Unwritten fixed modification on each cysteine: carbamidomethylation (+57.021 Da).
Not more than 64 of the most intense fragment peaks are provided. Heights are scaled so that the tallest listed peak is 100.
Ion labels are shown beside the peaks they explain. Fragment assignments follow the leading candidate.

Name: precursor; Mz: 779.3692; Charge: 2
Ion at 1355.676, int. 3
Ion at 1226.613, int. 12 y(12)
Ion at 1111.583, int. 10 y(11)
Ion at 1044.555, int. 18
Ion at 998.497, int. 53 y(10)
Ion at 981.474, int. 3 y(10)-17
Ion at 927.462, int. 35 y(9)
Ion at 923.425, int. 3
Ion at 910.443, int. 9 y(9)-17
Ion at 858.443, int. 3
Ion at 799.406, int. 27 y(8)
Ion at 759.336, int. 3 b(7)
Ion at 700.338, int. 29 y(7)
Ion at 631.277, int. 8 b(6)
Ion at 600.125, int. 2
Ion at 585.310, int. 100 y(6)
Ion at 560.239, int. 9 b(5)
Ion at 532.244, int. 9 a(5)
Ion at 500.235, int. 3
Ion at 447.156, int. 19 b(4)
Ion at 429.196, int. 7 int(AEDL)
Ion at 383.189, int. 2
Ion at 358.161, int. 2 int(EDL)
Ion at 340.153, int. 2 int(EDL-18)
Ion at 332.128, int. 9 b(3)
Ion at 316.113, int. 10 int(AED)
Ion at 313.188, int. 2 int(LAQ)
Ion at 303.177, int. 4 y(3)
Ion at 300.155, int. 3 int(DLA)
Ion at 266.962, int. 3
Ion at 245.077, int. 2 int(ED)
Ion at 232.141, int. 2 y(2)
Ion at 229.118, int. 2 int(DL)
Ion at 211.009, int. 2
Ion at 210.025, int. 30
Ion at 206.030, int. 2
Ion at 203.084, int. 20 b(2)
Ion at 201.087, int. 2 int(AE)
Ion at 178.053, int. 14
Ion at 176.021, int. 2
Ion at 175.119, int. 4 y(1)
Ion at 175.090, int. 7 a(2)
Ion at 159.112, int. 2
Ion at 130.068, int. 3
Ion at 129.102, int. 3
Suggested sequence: MAEDLAQVDPANAGR
Certainty: 0.99
Modifications: none
Share of listed intensity explained: 81%
Cleavages seen: 11 of 14
Protein match: High-affinity zinc uptake system protein ZnuA (PA5498, Q9HT75)
Organism: Pseudomonas aeruginosa

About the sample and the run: Derived from Pseudomonas aeruginosa PAO1. Sample conditions: strain: PAO1; material: cell lysate; medium: iron-starvation medium. Digestion: trypsin. Data were collected on Q Exactive.